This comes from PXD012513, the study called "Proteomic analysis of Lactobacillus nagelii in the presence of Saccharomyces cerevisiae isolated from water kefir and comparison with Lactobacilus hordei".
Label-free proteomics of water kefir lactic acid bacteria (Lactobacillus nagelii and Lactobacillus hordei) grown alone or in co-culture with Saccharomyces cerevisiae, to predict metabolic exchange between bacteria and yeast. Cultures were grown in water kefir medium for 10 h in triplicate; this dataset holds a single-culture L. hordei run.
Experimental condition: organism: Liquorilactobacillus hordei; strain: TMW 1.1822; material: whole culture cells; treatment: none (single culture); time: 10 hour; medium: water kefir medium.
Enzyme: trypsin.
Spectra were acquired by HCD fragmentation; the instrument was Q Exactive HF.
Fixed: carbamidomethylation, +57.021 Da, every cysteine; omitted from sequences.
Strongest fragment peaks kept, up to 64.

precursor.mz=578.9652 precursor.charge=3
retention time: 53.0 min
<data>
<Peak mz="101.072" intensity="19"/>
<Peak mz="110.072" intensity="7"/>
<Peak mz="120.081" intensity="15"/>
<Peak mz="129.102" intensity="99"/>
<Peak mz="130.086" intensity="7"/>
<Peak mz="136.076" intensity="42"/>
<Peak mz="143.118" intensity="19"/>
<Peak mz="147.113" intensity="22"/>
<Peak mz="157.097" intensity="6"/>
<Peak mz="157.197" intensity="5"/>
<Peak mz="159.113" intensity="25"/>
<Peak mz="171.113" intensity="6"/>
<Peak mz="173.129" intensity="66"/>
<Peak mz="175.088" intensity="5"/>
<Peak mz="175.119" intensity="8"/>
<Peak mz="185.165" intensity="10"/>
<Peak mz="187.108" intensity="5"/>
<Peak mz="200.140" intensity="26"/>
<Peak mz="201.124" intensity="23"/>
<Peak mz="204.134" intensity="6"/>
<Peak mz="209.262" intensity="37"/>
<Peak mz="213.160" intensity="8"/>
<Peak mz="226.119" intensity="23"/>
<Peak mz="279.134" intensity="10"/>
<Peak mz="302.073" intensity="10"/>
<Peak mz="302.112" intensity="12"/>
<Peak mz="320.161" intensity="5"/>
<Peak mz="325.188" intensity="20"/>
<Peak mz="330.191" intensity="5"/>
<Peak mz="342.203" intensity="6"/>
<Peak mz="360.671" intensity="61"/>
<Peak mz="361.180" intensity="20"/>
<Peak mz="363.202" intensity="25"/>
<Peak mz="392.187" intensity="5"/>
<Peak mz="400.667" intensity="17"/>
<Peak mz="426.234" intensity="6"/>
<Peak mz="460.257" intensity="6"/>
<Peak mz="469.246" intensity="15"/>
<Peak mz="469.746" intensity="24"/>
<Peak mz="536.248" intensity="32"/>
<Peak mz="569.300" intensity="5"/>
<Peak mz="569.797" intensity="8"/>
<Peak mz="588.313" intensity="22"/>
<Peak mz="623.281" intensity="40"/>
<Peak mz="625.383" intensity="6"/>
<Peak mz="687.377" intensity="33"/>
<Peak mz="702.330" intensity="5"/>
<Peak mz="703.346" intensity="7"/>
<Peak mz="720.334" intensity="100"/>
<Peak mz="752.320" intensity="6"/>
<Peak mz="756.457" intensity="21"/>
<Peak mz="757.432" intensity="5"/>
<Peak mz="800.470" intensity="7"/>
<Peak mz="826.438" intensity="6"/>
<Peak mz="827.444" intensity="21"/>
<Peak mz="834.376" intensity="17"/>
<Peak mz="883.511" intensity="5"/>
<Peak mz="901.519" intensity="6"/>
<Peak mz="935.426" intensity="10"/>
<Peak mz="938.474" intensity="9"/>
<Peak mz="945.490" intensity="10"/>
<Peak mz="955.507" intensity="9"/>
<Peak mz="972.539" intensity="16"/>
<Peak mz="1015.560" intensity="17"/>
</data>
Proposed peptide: AKYPQVLTNPSGSNMK [secure, 99%]
PTMs: none; Molecular formula: C75H123N21O24S; Explained intensity: 58%; Bonds covered: 11 of 15; Taxon: Liquorilactobacillus hordei; Neutral mass: 1733.874 Da; Residues the ladder does not order: A1-K2, G12-M15
Matched peaks:
y1: 147.11
y5: 536.25
y6: 623.28
y7: 720.33
y7(2+): 360.67
y8: 834.38
y9: 935.43
b2: 200.14
b3: 363.20
b4: 460.26
b5: 588.31
b6: 687.38
b7: 800.47
b8: 901.52
b9: 1015.56
y1-H2O: 129.10
y1-NH3: 130.09
y7-H2O: 702.33
b8-H2O: 883.51
VL-CO internal: 185.17
VL internal: 213.16
PQ internal: 226.12
PQV internal: 325.19
LTNP internal: 426.23
imm(Q): 101.07
imm(Y): 136.08